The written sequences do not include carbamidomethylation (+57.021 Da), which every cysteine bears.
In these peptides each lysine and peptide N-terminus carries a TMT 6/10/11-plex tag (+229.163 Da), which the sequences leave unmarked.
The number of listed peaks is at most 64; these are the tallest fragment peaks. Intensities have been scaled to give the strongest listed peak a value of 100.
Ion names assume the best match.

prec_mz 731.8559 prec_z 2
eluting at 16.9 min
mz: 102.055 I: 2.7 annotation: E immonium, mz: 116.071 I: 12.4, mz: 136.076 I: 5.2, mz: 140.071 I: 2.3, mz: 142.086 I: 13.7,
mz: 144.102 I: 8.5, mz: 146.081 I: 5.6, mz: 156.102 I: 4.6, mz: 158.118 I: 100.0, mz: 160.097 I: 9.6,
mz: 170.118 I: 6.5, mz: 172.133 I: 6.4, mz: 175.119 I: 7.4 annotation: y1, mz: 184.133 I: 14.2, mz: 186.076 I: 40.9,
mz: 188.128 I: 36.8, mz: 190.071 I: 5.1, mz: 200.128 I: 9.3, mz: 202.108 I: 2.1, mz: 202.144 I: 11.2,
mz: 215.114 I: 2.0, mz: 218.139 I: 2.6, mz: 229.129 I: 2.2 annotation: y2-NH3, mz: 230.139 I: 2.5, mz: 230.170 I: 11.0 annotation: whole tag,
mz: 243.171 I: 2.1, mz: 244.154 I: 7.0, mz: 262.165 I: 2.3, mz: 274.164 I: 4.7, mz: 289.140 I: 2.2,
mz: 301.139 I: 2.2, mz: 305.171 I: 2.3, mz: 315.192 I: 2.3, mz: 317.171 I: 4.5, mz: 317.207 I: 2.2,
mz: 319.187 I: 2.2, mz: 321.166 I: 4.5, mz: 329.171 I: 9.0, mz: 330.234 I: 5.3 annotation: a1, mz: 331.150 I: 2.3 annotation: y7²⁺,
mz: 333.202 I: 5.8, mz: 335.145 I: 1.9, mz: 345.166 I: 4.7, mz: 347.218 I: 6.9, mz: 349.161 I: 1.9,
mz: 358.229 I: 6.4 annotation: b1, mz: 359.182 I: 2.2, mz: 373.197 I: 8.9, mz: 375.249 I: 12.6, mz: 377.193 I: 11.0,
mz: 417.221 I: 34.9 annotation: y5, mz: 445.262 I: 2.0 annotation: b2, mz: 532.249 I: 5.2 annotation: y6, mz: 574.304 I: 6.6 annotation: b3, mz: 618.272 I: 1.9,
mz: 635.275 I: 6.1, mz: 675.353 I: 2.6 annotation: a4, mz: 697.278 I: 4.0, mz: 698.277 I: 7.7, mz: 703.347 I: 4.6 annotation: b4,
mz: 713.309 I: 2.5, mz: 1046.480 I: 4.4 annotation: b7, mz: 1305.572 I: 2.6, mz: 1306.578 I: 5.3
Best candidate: QSEEVEDGGGAR (0.99)
PTMs: only the fixed ones
Formula: C55[13C]4H96N17[15N]O25
Calculated mass: 1461.6899 Da
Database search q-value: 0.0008
Protein: Long-chain-fatty-acid--CoA ligase 6 (Acsl6, Q91WC3)
Protein positions: 60-71
Taxon: Mus musculus

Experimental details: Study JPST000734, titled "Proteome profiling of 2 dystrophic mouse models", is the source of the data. Source organism: Mus musculus. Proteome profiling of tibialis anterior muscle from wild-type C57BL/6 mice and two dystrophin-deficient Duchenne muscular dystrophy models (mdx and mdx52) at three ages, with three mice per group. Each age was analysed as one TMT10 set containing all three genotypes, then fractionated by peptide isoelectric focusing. Experimental condition: strain: C57BL/6 background; material: tibialis anterior muscle; health: mixed: healthy and Duchenne muscular dystrophy models; multiplexed genotypes: wild type, mdx, mdx52 (3 mice each); fraction: IEF fraction 14. The proteins underwent trypsin digestion. Fragmentation by HCD; spectra measured on Q Exactive.